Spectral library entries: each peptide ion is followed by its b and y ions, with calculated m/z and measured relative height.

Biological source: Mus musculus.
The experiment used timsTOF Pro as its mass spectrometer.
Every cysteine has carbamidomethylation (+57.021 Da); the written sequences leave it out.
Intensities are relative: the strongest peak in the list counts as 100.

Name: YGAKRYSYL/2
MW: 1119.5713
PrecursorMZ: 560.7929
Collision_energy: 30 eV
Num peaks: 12
295.17 58 y_2+
382.20 47 y_3+
420.22 48 b_4+
545.26 42 y_4+
576.33 79 b_5+
701.36 46 y_5+
739.39 33 b_6+
826.42 100 b_7+
829.46 66 y_6+
900.49 69 y_7+
957.52 67 y_8+
989.48 68 b_8+

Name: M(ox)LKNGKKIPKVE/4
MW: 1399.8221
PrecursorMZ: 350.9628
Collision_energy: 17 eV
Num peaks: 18
344.69 26 b_6++
357.23 59 y_6++
375.22 26 y_3+
389.22 21 b_3+
408.74 43 b_7++
449.79 52 y_8++
465.28 54 b_8++
472.28 100 y_4+
503.26 18 b_4+
506.81 16 y_9++
513.81 23 b_9++
560.29 14 b_5+
570.86 37 y_10++
577.86 20 b_10++
585.36 35 y_5+
688.38 9 b_6+
713.46 22 y_6+
929.56 11 b_8+

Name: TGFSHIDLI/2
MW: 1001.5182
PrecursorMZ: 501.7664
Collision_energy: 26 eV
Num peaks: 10
306.14 10 b_3+
473.30 12 y_4+
530.24 18 b_5+
610.36 2 y_5+
643.32 36 b_6+
697.39 34 y_6+
758.35 100 b_7+
844.46 44 y_7+
871.43 96 b_8+
901.48 30 y_8+

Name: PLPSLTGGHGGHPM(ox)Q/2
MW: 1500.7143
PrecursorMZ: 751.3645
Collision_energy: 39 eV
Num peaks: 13
391.16 100 y_3+
395.23 37 b_4+
508.31 39 b_5+
528.22 33 y_4+
585.24 36 y_5+
609.36 42 b_6+
642.27 40 y_6+
723.40 6 b_8+
779.33 38 y_7+
836.35 46 y_8+
860.46 48 b_9+
893.37 41 y_9+
994.42 95 y_10+